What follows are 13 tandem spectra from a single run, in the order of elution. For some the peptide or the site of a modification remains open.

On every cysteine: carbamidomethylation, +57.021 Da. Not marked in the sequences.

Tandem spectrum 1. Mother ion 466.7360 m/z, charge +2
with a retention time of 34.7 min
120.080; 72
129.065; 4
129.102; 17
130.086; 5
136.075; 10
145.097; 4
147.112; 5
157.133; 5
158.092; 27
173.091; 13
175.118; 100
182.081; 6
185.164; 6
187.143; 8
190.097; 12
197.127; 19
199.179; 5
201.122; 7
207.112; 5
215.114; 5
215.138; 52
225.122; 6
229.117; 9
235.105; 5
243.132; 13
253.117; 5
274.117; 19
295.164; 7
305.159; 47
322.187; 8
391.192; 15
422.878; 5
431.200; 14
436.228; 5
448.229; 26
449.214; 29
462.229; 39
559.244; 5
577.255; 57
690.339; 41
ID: ELLDASER - firm
Calculated monoisotopic mass: 931.4611 Da; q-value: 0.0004
Peak labels: 158.092 = y1-17 | 175.118 = y1 | 201.122 = internal LD-28 | 215.138 = a2 | 225.122 = b2-18 | 229.117 = internal LD | 243.132 = b2 | 391.192 = y3 | 462.229 = y4 | 559.244 = y5-18 | 577.255 = y5 | 690.339 = y6

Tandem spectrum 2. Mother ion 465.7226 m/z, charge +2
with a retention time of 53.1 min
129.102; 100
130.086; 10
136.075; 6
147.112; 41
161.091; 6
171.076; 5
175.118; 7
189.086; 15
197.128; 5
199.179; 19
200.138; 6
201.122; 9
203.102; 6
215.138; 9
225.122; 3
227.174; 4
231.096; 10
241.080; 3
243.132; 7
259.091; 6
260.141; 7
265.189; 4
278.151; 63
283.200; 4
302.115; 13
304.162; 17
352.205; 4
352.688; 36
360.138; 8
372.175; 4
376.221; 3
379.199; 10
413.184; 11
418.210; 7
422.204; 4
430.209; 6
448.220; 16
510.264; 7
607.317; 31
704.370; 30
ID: unassigned

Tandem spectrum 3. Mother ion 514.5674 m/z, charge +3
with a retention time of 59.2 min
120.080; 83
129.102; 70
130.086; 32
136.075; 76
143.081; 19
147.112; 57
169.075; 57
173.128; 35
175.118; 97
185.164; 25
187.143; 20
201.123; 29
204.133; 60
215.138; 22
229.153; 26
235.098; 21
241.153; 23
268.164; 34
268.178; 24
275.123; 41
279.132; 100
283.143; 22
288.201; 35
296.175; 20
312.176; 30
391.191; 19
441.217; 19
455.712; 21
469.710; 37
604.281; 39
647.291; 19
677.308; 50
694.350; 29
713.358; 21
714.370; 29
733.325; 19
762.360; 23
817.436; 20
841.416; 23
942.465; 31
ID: STGLIEGLEYEHR plus a calcium ion in place of two protons (+37.947 Da), site not determined - good
From protein: Titin (Ttn, A2ASS6)
Peak labels: 136.075 = imm(Y) | 175.118 = y1 | 312.176 = y2 | 441.217 = y3 | 604.281 = y4 | 677.308 = y11^2 | 733.325 = y5

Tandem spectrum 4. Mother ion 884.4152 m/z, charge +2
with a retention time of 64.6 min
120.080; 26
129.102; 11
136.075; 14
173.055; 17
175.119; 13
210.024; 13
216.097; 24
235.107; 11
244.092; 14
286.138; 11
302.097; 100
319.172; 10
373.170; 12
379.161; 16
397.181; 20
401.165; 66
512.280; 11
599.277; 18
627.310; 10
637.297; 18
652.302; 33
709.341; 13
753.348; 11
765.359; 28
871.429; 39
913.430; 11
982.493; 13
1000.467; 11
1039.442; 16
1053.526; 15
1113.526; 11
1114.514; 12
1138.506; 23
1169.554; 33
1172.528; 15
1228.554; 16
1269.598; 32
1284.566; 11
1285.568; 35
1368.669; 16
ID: DQQNLPYGVTPASPSGH - good
Calculated monoisotopic mass: 1766.8224 Da; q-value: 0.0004; From protein: Serine/threonine-protein kinase MARK2 (Mark2, Q05512)
Peak labels: 136.075 = imm(Y) | 216.097 = a2 | 244.092 = b2 | 397.181 = y4 | 599.277 = b5 | 652.302 = y7 | 753.348 = y8 | 1169.554 = y12

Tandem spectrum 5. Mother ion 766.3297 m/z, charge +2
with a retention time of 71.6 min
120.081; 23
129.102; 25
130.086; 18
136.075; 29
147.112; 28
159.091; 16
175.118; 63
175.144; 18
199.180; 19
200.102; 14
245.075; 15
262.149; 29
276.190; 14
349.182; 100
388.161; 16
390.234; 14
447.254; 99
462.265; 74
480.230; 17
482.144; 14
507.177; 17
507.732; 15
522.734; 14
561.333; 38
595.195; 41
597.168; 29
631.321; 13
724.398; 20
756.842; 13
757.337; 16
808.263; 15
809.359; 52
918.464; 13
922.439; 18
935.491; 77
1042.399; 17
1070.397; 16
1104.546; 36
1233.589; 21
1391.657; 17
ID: GGDDLDPNYVLSSR with an aluminium ion in place of three protons (+23.958 Da); the site is not settled - good
Peak labels: 136.075 = imm(Y) | 175.118 = y1 | 262.149 = y2 | 349.182 = y3 | 462.265 = y4 | 482.144 = b5 | 561.333 = y5 | 597.168 = b6 | 724.398 = y6 | 808.263 = b8 | 918.464 = y8-17 | 935.491 = y8 | 1042.399 = a10 | 1070.397 = b10

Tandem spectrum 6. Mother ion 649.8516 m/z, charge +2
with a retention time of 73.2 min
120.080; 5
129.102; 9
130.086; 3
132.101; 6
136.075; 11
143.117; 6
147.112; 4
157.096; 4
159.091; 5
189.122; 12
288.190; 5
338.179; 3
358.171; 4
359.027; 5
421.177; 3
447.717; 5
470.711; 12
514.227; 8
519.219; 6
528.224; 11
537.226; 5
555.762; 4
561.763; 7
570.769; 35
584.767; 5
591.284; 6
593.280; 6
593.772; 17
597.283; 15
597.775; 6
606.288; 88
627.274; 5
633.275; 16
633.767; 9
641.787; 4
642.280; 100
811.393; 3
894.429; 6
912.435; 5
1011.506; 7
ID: NKDPLNETVVGL - good
Calculated monoisotopic mass: 1297.6878 Da; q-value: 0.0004
Peak labels: 132.101 = y1 | 189.122 = y2 | 288.190 = y3 | 358.171 = b3 | 447.717 = b8-18^2 | 811.393 = b7 | 894.429 = b8-18 | 912.435 = b8 | 1011.506 = b9

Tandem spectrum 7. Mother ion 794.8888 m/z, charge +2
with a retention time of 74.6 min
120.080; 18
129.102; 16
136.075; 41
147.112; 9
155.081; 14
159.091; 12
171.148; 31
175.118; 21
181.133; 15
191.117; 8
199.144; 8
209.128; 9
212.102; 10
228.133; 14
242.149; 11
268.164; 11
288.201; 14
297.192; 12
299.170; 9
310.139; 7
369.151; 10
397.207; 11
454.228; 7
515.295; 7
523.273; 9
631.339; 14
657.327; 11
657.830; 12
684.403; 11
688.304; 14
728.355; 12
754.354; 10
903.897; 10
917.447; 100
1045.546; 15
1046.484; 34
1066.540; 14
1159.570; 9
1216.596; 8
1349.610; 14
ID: AFGPGLEPTGCIVDR - good
Calculated monoisotopic mass: 1587.7715 Da; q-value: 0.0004; From protein: Filamin-C (Flnc, Q8VHX6)
Peak labels: 120.080 = imm(F) | 175.118 = y1 | 191.117 = a2 | 212.102 = internal GPG | 268.164 = internal PGL | 397.207 = internal PGLE | 657.327 = y12^2 | 657.830 = y12^2 iso1 | 917.447 = y8 | 1046.484 = y9 | 1159.570 = y10 | 1216.596 = y11

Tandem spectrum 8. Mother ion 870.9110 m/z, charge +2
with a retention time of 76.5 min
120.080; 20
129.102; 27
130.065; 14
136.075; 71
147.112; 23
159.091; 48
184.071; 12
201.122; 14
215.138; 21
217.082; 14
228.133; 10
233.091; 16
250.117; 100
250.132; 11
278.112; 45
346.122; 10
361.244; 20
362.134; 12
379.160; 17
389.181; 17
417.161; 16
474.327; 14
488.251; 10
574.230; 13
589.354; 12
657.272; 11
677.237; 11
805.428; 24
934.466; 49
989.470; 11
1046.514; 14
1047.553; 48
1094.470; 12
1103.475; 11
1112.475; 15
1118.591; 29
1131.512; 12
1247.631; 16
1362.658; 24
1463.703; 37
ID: no confident match

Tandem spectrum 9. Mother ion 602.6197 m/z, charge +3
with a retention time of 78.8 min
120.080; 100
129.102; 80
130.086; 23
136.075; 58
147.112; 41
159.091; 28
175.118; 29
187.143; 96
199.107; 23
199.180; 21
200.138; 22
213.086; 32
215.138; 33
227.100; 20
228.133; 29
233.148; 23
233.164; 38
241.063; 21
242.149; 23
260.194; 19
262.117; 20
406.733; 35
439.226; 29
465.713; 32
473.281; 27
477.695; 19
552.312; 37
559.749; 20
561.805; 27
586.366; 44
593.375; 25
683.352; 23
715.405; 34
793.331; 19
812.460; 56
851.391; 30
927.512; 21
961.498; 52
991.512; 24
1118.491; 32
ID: IFNLEAPDIGEYHCK - tentative
Peak labels: 120.080 = imm(F) | 129.102 = y1-18 | 130.086 = y1-17 | 136.075 = imm(Y) | 147.112 = y1 | 233.164 = a2 | 559.749 = y9^2 | 793.331 = y6 | 1118.491 = y9

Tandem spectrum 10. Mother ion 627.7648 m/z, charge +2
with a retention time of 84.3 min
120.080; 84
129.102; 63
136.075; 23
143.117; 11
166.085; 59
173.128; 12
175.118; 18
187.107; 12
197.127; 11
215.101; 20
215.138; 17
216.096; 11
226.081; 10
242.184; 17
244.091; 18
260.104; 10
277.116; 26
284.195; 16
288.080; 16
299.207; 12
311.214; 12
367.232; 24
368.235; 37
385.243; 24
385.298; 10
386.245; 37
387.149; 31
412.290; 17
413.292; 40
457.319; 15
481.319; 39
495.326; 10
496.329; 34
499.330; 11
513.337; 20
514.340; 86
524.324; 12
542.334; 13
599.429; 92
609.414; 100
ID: VDGDVCSLNEF - fair
Peak labels: 120.080 = imm(F) | 166.085 = y1 | 187.107 = a2 | 215.101 = b2 | 277.116 = y2-18 | 288.080 = internal DGD | 387.149 = b4

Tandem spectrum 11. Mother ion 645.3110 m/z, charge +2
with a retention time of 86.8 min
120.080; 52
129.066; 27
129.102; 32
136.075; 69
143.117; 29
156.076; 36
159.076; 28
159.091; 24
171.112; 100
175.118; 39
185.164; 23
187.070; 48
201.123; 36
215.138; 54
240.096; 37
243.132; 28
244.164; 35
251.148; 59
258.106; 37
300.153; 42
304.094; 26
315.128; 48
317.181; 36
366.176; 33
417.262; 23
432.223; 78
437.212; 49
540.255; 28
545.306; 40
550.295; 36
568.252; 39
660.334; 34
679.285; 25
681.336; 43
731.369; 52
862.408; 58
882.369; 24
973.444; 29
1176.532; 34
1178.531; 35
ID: LGEQMADLHLY - firm
Calculated monoisotopic mass: 1288.6122 Da; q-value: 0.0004; From protein: Fructosamine-3-kinase (Fn3k, Q9ER35)
Peak labels: 136.075 = imm(Y) | 143.117 = a2 | 171.112 = b2 | 300.153 = b3 | 315.128 = internal GEQ | 366.176 = internal DLH | 432.223 = y3 | 437.212 = internal ADLH | 545.306 = y4 | 660.334 = y5 | 731.369 = y6 | 862.408 = y7 | 973.444 = y8-17 | 1176.532 = y10

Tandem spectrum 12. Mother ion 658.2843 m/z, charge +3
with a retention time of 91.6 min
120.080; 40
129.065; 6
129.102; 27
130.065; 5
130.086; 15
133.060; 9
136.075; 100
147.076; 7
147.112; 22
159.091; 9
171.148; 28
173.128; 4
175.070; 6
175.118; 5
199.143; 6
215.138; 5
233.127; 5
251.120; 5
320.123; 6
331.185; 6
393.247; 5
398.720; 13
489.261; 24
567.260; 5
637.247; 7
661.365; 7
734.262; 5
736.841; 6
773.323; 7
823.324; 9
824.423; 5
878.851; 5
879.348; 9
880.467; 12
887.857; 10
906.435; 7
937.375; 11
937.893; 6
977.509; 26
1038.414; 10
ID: VVNDYGEDSSYAELFVK, carrying a calcium ion in place of two protons (+37.947 Da) at an undetermined site - tentative
Peak labels: 120.080 = imm(F) | 129.102 = y1-18 | 130.086 = y1-17 | 136.075 = imm(Y) | 147.076 = internal SS-28 | 147.112 = y1 | 171.148 = a2 | 175.070 = internal SS | 199.143 = b2 | 393.247 = y3 | 773.323 = y13^2 | 878.851 = y15-18^2 | 879.348 = y15-17^2 | 887.857 = y15^2

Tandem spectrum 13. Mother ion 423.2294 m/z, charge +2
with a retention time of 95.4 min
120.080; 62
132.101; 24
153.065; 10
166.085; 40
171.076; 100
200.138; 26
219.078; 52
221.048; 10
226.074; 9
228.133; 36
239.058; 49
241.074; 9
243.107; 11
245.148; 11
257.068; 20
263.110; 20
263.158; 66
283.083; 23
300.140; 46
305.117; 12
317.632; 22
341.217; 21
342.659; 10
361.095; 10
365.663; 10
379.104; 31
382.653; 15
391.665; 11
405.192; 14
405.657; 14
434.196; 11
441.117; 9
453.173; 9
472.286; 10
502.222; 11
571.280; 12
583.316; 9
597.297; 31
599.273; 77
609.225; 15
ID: NLINQML - speculative
Peak labels: 132.101 = y1 | 200.138 = a2 | 228.133 = b2 | 341.217 = b3 | 583.316 = b5

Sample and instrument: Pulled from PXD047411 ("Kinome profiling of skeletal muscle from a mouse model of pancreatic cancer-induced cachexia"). Origin (species): Mus musculus. Sample conditions: strain: C57BL/6J; material: quadriceps muscle; extract: multiplexed kinase inhibitor bead enrichment. The protease here was trypsin. Note that the data were acquired on Q Exactive HF with HCD fragmentation.